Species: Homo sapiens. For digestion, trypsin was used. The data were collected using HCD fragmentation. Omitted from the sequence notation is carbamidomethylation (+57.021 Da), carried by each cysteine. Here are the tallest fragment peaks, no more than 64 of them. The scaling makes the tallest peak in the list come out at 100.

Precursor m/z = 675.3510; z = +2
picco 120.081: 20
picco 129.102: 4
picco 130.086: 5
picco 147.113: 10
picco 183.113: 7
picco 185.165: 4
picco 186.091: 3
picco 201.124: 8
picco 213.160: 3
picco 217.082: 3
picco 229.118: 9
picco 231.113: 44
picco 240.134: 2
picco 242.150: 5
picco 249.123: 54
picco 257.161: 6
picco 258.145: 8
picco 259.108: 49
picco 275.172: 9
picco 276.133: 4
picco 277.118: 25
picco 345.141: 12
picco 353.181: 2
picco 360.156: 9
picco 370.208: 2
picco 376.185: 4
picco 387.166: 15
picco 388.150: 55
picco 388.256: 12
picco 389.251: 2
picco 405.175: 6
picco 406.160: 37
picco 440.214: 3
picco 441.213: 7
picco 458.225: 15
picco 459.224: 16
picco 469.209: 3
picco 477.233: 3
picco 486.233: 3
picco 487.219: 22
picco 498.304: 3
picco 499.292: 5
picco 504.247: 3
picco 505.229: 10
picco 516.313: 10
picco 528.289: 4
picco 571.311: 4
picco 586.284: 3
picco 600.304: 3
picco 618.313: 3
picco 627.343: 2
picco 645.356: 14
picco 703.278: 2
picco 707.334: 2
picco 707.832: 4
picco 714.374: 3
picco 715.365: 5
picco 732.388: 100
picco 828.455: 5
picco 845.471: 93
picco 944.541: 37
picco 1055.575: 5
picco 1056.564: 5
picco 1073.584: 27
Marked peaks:
y1 +K 147.113
y2 +Q 275.172
y3 +L 388.256
y4 +Q 516.313
y5 +E 645.356
y6 +S 732.388
y7 +I 845.471
y8 +V 944.541
y9 +Q(+0.98) 1073.584
b2 +EF 277.118
b3 +Q(+0.98) 406.160
b4 +V 505.229
b5 +I 618.313
y1-H2O 129.102
y1-NH3 130.086
y2-H2O 257.161
y2-NH3 258.145
y4-H2O 498.304
y4-NH3 499.292
y5-H2O 627.343
y6-H2O 714.374
y6-NH3 715.365
y9-H2O 1055.575
y9-NH3 1056.564
y9-H2O++ 528.289
b2-H2O 259.108
b3-H2O 388.150
b4-H2O 487.219
b5-H2O 600.304
a2 249.123
a4 477.233
internal IS-H2O 183.113
internal VI-CO 185.165
internal IS 201.124
internal VI 213.160
internal SE 217.082
internal Q(+0.98)V 229.118
internal QL 242.150
internal SEQ 345.141
internal QLQ 370.208
internal FQ(+0.98)V 376.185
internal ISEQ 458.225
Imm-F 120.081
Possible identities:
1) EFQ(+0.98)VISEQLQK, 99%
Formula: C60H96N14O21; Calculated mass: 1348.6874 Da; Precursor mass error: +0.0 ppm; Bonds covered: 9 of 10; Taxon: Homo sapiens